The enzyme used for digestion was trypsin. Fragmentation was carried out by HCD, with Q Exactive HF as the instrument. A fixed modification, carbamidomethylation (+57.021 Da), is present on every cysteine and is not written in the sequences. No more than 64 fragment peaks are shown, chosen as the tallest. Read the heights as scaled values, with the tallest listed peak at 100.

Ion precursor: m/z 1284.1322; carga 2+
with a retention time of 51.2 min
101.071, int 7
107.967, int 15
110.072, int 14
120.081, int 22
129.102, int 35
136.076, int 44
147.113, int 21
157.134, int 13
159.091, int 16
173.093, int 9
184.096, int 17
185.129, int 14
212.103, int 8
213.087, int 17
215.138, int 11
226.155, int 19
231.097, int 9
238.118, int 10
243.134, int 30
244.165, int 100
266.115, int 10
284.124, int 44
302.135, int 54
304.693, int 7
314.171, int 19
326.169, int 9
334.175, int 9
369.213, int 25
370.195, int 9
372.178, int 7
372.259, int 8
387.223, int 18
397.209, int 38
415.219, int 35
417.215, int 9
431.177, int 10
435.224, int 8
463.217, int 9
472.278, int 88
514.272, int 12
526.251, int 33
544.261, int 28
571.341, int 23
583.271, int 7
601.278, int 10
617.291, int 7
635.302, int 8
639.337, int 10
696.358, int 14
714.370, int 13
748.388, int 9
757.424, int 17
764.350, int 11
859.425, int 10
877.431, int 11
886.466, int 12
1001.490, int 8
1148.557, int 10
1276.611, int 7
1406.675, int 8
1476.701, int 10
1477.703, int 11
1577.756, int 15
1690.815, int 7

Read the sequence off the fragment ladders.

Given a precursor m/z of 1284.1322 and a charge of 2+, the neutral mass equals 2566.250 Da.

y ladder as read from the C-terminus, with water plus a proton (19.018) as the base:
y1 147.113: +128.095 = K
y2 244.165: +97.052 = P
y 472.278: +228.113 = a gap that could be D + L/I, or E + V, or M + P
y 571.341: +99.063 = V
y 757.424: +186.083 = W
y 886.466: +129.042 = E
y 1001.490: +115.024 = D
y 1148.557: +147.067 = F
y 1276.611: +128.054 = Q
y 1476.701: +200.090 = a gap that could be A + E
y 1577.756: +101.055 = T
From the final y ion to the whole peptide (MH+): 989.50 = a stretch of undetermined residues

b series from the N-terminal end, starting value H+ (1.007):
b2 231.097: +230.090 = a gap that could be E + T, or M + V
b3 302.135: +71.038 = A
b4 415.219: +113.084 = L/I
b5 544.261: +129.042 = E
b7 714.370: +170.109 = a gap that could be A + V, or G + L/I
b8 877.431: +163.061 = Y

Across the two ladders, b 877.431 to the complement of y 1577.756: 113.08 = L/I

What the steps support is [gap 230.090]ALE[gap 170.109]YLT[gap 200.090]QFDEWV[gap 228.113]PK; they leave the rest open. I and L are not distinguished.

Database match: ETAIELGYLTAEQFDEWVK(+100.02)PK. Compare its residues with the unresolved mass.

Gap 230.090 -> ET (230.090)
Gap 170.109 -> LG (170.106)
Gap 200.090 -> AE (200.080)
Gap 228.113 -> K(+100.02) (228.111)
Peptide mass: 2566.248 Da (calculated).

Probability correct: 99%
Ion assignments:
244.17	y2
472.28	y3
302.14	b3
284.12	b3-H2O
136.08	immonium Y
397.21	b4-H2O
129.10	y1-H2O
415.22	b4
526.25	b5-H2O
243.13	internal-IE
544.26	b5
571.34	y4
120.08	immonium F
147.11	y1
226.16	y2-H2O
314.17	internal-AIE
387.22	a4
757.42	y5
213.09	b2-H2O
159.09	immonium W
1577.76	y12
185.13	internal-AI
696.36	b7-H2O
714.37	b7
157.13	internal-AI-CO
886.47	y6
877.43	b8
1477.70	y11 isotope
215.14	internal-LT
859.43	b8-H2O
639.34	b6-H2O
1148.56	y8
1476.70	y11
334.18	internal-LGY
326.17	internal-K(+100.02)P
173.09	internal-TA
231.10	b2
463.22	internal-ELGY
1001.49	y7
435.22	internal-GYLT
1690.82	y13
1276.61	y9
101.07	immonium Q